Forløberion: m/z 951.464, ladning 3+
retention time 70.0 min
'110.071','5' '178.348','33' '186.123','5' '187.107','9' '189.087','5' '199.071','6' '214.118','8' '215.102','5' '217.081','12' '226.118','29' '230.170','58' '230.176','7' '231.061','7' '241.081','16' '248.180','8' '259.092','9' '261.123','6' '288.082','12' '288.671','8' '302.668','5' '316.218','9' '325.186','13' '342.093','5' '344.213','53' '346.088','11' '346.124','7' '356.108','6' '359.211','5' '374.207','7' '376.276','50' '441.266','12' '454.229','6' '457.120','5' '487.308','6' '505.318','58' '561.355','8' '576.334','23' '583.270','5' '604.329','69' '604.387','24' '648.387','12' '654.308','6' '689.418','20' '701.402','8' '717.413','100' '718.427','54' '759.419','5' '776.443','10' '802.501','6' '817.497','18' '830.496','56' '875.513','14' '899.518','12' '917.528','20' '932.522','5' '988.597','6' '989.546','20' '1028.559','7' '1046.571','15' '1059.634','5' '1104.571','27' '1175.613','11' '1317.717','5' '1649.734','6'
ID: [TMT6plex]-NPYLLSEEEDDDVDGDVNVEK[TMT6plex]
Conf.: 99%
Mods: a TMT 6/10/11-plex tag on the N-terminus and a TMT 6/10/11-plex tag on K21
Formula: C116[13C]8H192N26[15N]2O48
Intensity explained: 81%
Cleavages seen: 17 of 20
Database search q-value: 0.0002
Protein match: Ribosome quality control complex subunit NEMF (NEMF, O60524)
Residues: 412-432
Stretches of unproven order: E9-D12
Assigned peaks:
m/z 717.41: b4
m/z 604.33: b3
m/z 505.32: y2
m/z 230.17: cleaved tag
m/z 830.50: b5
m/z 718.43: y4
m/z 344.21: b1
m/z 376.28: y1
m/z 1104.57: y8
m/z 604.39: y3
m/z 576.33: a3
m/z 689.42: a4
m/z 989.55: y7
m/z 917.53: b6
m/z 817.50: y5
m/z 241.08: internal EE-18
m/z 1046.57: b7
m/z 217.08: internal SE
m/z 441.27: b2
m/z 899.52: b6-18
m/z 288.08: internal DGD
m/z 346.09: internal DDD
m/z 1175.61: b8
m/z 259.09: internal EE
m/z 316.22: a1
m/z 187.11: internal DV-28
m/z 701.40: y4-17
m/z 214.12: internal VN
m/z 231.06: internal DD
m/z 374.21: internal PYL
m/z 1028.56: b7-18
m/z 346.12: internal SEE
m/z 802.50: a5
m/z 1649.73: b12
m/z 199.07: internal SE-18
m/z 261.12: internal PY
m/z 487.31: y2-18
m/z 189.09: internal SE-28
m/z 215.10: internal DV
m/z 932.52: y6
m/z 186.12: internal VN-28

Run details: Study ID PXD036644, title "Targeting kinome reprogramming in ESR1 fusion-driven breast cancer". Species listed for the study: Homo sapiens and Mus musculus. Sample conditions: material: patient-derived xenograft tumor; clinical group: ER-positive breast cancer; fraction: 05. Proteins were subjected to digestion with trypsin. Mass spectrometer LTQ Orbitrap, fragmentation HCD.